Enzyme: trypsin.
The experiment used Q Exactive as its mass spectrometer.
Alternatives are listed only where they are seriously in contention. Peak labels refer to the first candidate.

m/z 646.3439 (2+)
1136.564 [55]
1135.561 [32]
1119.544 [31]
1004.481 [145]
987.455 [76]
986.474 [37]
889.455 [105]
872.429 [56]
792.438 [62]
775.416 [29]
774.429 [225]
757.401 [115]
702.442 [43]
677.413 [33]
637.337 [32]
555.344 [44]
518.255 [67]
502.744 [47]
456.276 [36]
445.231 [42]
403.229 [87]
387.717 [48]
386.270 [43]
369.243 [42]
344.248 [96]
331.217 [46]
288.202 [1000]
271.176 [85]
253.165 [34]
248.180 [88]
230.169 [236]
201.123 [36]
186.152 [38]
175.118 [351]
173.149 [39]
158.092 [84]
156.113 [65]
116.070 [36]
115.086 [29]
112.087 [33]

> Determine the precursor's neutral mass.
The value is 1290.673 Da, the product of (m/z − 1.00728) and 2.

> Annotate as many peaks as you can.
175.12 is y1, 288.20 is y2, 403.23 is y3, 518.26 is y4, 386.27 is b1, 774.43 is b5, 387.72 is b5++, 889.46 is b6, 445.23 is b6++, 1004.48 is b7, 502.74 is b7++, 158.09 is y1-NH3, 271.18 is y2-NH3, 456.28 is b2-NH3, 555.34 is b3-NH3, 757.40 is b5-NH3, 872.43 is b6-NH3, 986.47 is b7-H2O, 987.46 is b7-NH3, 637.34 is precursor-H2O++, 112.09 is immonium R-NH3, 230.17 is tag ion

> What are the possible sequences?
(+229.16)-RSVSDN(+0.98)DIR - 99%

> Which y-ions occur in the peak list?
y1, y2, y3 and y4.